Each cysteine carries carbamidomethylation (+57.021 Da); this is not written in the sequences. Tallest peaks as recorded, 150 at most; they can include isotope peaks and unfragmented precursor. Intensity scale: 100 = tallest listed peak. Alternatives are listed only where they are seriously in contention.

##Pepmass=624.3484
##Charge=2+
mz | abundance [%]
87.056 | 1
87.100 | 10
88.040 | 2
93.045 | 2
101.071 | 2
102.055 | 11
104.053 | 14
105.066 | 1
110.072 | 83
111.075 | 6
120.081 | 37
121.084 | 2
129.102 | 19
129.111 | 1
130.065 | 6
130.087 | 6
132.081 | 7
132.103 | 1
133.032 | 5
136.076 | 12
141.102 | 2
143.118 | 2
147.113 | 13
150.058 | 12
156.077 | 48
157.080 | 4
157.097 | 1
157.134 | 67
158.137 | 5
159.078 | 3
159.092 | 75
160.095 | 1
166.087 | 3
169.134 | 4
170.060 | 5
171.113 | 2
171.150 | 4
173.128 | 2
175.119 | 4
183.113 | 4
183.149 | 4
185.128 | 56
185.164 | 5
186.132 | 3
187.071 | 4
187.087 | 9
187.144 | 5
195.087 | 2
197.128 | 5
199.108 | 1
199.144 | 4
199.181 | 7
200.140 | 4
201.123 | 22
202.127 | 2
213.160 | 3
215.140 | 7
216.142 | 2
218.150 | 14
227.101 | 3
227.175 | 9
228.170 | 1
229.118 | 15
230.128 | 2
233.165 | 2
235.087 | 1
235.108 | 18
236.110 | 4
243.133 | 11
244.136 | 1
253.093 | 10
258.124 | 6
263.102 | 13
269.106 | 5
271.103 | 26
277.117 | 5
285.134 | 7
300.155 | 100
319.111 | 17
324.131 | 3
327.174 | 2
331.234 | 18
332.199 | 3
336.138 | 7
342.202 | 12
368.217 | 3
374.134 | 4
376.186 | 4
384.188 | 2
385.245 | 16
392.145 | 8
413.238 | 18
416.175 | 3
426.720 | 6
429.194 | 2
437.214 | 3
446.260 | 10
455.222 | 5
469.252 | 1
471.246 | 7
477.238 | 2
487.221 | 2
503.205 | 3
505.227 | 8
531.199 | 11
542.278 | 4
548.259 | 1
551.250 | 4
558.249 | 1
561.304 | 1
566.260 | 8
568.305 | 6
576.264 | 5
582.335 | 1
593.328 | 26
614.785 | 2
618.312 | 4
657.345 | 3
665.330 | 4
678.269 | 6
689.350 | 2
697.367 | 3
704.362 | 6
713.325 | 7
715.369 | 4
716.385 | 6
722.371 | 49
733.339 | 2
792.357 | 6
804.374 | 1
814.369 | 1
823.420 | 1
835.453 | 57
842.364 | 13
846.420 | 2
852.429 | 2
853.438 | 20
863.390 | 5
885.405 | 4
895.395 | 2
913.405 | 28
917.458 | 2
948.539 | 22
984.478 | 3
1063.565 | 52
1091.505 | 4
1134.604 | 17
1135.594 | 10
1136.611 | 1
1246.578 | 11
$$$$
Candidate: IADLLEFDLAK
Confidence: confident, 99%
Not ruled out: none found
Modified residues: none
Formula: C58H94N12O18
Error: +1.1 ppm
Explained intensity: 54%
Cleavages seen: 10 of 10
Source protein: Uncharacterized protein (NEMVEDRAFT_v1g218266, A7SVU4)
Protein positions: 718-728
Organism: Nematostella vectensis
Observed mass: 1246.682 Da
Residues whose order the peaks leave open: none
Fragment matches:
- immonium D, 88.040
- immonium E, 102.055
- immonium F, 120.081
- immonium F M+1, 121.084
- y_1-18, 129.102
- y_1-17, 130.087
- y_1, 147.113
- a_2, 157.134
- a_2 M+1, 158.137
- internal AD-28, 159.078
- b_2, 185.128
- b_2 M+1, 186.132
- internal AD, 187.071
- internal LL-28, 199.181
- y_2-18, 200.140
- y_2-17, 201.123
- y_2-17 M+1, 202.127
- internal LE-28, 215.140
- internal LE-28 M+1, 216.142
- y_2, 218.150
- internal LL, 227.175
- internal DL, 229.118
- internal FD-28, 235.108
- internal FD-28 M+1, 236.110
- internal LE, 243.133
- internal LE M+1, 244.136
- internal FD, 263.102
- internal EF, 277.117
- b_3, 300.155
- y_3, 331.234
- internal DLL, 342.202
- internal EFD-18, 374.134
- internal FDL, 376.186
- a_4, 385.245
- internal EFD, 392.145
- b_4, 413.238
- y_4, 446.260
- internal DLLE, 471.246
- internal LEFD, 505.227
- y_5, 593.328
- y_6-18, 704.362
- y_6, 722.371
- y_7, 835.453
- b_8, 917.458
- y_8, 948.539
- y_9, 1063.565
- y_10, 1134.604

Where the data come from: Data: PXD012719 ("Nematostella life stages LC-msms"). organism=Nematostella vectensis. Proteins were cut into peptides with trypsin. Instrument | Q Exactive. Peaks come from MaxQuant's processed lists, in which most multiply charged fragments are given as 1+.